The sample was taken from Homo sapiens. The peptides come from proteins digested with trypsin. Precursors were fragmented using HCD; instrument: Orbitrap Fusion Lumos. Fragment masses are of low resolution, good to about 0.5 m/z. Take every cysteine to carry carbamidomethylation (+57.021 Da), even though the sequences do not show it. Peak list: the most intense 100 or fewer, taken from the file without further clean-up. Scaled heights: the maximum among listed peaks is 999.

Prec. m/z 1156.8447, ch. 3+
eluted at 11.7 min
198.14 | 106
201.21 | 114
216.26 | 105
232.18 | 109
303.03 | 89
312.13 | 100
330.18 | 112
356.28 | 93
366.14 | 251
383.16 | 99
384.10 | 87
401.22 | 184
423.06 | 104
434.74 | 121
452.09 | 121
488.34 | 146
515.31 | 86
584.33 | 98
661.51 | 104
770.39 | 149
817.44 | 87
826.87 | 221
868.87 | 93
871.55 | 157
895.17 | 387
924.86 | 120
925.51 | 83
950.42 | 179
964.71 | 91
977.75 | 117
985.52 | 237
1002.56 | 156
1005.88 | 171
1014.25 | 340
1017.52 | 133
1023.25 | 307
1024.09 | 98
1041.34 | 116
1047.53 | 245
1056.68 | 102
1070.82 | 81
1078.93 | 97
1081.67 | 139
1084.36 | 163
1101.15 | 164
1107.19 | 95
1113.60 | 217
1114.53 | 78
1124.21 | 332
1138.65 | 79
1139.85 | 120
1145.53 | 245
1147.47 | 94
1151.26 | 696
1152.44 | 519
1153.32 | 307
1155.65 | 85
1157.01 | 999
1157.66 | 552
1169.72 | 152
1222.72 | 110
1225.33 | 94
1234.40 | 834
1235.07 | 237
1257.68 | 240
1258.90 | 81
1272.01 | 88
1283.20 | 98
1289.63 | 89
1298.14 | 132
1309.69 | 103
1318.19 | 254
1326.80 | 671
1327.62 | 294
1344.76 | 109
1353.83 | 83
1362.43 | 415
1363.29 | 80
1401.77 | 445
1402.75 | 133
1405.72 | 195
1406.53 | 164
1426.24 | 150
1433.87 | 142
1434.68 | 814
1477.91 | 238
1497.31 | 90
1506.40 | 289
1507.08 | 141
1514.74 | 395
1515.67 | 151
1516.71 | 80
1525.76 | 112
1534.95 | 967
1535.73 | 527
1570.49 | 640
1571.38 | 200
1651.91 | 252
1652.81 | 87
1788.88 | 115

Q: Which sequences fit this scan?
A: GGSQAGGSGSAGQYGSDQQHHLGSGSGAGGTGGPAGQAGR (confident)

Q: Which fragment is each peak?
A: 1534.95 is y35++, 1234.40 is y27++, 1151.26 is precursor-H2O+++, 1326.80 is y29++, 1570.49 is y36++, 1401.77 is y18+, 1362.43 is y30++, 1514.74 is y19+, 895.17 is y21++, 1124.21 is y25++, 1023.25 is y23++, 1506.40 is y34++, 1651.91 is y20+, 1047.53 is y36+++, 1257.68 is y16+, 1477.91 is y33++, 985.52 is y12+, 826.87 is y20++, 1113.60 is y14+, 1405.72 is y31++, 401.22 is b5+, 871.55 is y10+, 1002.56 is b13+, 1169.72 is b26-H2O++, 1515.67 is y19+ M+1, 770.39 is y9+, 488.34 is y5+, 1402.75 is y18+ M+1, 1298.14 is y28++, 1788.88 is y21+, 330.18 is b4+, 1222.72 is b15+, 1344.76 is y17+, 232.18 is y2+, 216.26 is y4++, 1309.69 is b16+, 1056.68 is y13+, 312.13 is b4-H2O+, 383.16 is b5-H2O+, 584.33 is b8-H2O+, 1147.47 is b14-H2O+, 817.44 is b11+, 1652.81 is y20+ M+1, 515.31 is b7+, 1114.53 is y14+ M+1

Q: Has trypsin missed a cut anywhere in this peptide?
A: Zero missed sites.

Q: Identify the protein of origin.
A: Myozenin-1 (MYOZ1, Q9NP98), residues 114 to 153.

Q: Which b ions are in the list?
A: b4, b5, b7, b11, b13, b15 and b16.